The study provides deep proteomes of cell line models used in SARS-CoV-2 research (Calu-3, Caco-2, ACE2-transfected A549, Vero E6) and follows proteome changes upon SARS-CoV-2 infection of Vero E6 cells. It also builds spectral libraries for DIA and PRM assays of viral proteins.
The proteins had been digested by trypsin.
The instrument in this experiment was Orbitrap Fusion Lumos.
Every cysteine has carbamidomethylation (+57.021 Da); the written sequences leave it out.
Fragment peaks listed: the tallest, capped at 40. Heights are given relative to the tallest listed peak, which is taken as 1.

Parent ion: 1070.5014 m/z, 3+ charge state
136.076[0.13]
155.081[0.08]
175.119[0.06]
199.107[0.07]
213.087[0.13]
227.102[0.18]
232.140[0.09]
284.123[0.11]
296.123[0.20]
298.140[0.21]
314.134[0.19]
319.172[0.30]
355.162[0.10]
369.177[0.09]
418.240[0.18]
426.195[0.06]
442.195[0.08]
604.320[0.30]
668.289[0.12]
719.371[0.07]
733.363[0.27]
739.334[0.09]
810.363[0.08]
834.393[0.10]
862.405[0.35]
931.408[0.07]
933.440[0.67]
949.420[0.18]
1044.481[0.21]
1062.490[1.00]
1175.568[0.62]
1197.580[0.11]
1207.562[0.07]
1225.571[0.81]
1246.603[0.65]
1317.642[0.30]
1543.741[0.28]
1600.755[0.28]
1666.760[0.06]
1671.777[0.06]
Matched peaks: 136.076 = imm Y | 155.081 = internal GP | 175.119 = y1 | 199.107 = b2-NH3 | 213.087 = internal PD | 227.102 = internal PE | 232.140 = y2 | 284.123 = internal GPE | 298.140 = internal PEA | 314.134 = b3-NH3 | 319.172 = y3 | 355.162 = internal AGPE | 369.177 = internal PEAA | 418.240 = y4 | 442.195 = internal PDTAG | 604.320 = y5 | 719.371 = b6 | 733.363 = y6 | 834.393 = b7 | 862.405 = y7 | 931.408 = b8-H2O | 933.440 = y8 | 949.420 = b8 | 1175.568 = y10 | 1197.580 = a10 | 1207.562 = b10-H2O | 1225.571 = b10 | 1246.603 = y11 | 1317.642 = y12 | 1543.741 = y14 | 1600.755 = y15 | 1666.760 = b15
Candidate: KSDLFQDDLYPDTAGPEAALEAEEWVSGR (99%)
Chemical formula: C141H209N35O51
Calculated mass: 3208.4837 Da
Backbone bonds with an ion: 17 of 28
Observed mass: 3208.482 Da
Stretches of unproven order: K1-Q6, L9-Y10, P11-A14, P16-E17, L20-E21